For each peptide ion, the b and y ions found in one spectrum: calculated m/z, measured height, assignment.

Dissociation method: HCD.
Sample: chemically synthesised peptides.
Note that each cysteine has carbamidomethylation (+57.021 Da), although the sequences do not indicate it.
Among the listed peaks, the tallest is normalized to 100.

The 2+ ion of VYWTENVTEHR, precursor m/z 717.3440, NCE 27
175.119	11	y1
263.139	29	b2
312.178	16	y2
441.220	8	y3
442.715	3	y7^2
449.218	10	b3
493.239	11	y8^2
542.268	33	y4
550.266	6	b4
586.278	100	y9^2
630.288	2	b10^2
641.337	8	y5
667.810	37	y10^2
679.309	3	b5
755.379	30	y6
793.352	3	b6
884.422	39	y7
892.420	5	b7
985.470	76	y8
993.468	2	b8
1171.549	58	y9
1259.569	3	b10
1334.612	2	y10

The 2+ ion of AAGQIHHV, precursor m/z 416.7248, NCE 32
118.086	6	y1
143.081	75	b2
200.103	7	b3
255.145	100	y2
317.177	8	y5^2
328.162	18	b4
345.688	27	y6^2
381.206	36	y7^2
392.204	63	y3
505.288	32	y4
633.347	9	y5
690.368	77	y6
761.405	20	y7

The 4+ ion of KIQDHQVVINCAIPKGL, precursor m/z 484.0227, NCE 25
132.102	7	y1
207.639	6	y4^2
264.181	3	y5^2
317.218	6	y3
379.715	3	y7^2
392.556	6	b10^3
414.271	100	y4
425.233	5	b7^2
445.899	12	b11^3
469.578	2	b12^3
474.767	24	b8^2
483.606	6	y13^3
527.355	34	y5
531.309	17	b9^2
588.330	28	b10^2
598.392	9	y6
601.330	1	b16^3
602.329	2	y16^3
668.346	23	b11^2
703.864	24	b12^2
758.423	2	y7
948.526	1	b8

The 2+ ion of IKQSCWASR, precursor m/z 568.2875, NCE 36
175.119	17	y1
242.186	9	b2
262.151	5	y2
333.188	9	y3
370.245	10	b3
511.745	16	y8^2
519.267	10	y4
679.298	10	y5
766.330	60	y6
894.389	100	y7

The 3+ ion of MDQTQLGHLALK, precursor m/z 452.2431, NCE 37
147.113	100	y1
247.075	35	b2
260.197	50	y2
291.192	10	y5^2
319.703	14	y6^2
331.234	58	y3
375.133	9	b3
376.245	9	y7^2
444.318	52	y4
476.181	5	b4
581.377	24	y5
638.398	89	y6
751.482	61	y7
879.541	13	y8
980.589	21	y9

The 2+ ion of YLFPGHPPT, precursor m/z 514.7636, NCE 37
217.118	18	y2
277.155	25	b2
303.156	9	y6^2
314.171	100	y3
451.230	4	y4
508.251	4	y5
605.304	24	y6
752.373	9	y7

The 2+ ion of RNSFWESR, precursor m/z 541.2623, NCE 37
175.119	34	y1
262.151	100	y2
271.151	2	b2
358.183	5	b3
391.194	5	y3
505.252	20	b4
577.273	9	y4
691.331	20	b5
724.341	7	y5
811.373	16	y6
820.374	39	b6
907.406	7	b7
925.416	27	y7

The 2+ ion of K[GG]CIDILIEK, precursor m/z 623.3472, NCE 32
147.113	70	y1
276.155	90	y2
389.239	53	y3
403.176	28	b2
502.324	42	y4
516.260	23	b3
615.408	33	y5
631.287	28	b4
730.435	53	y6
744.371	61	b5
843.519	100	y7
857.455	79	b6
970.539	33	b7
1003.549	80	y8
1099.582	10	b8

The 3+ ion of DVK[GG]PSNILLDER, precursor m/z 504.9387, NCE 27
175.119	8	y1
215.103	11	b2
266.640	3	y4^2
304.162	45	y2
323.182	6	y5^2
378.188	3	b6^2
379.724	3	y6^2
419.188	30	y3
457.241	24	b3
491.272	3	b8^2
528.788	10	y9^2
532.273	100	y4
645.357	87	y5
649.857	23	y10^2
755.368	35	b6
758.441	8	y6
868.452	33	b7
872.484	4	y7
959.516	5	y8
981.536	3	b8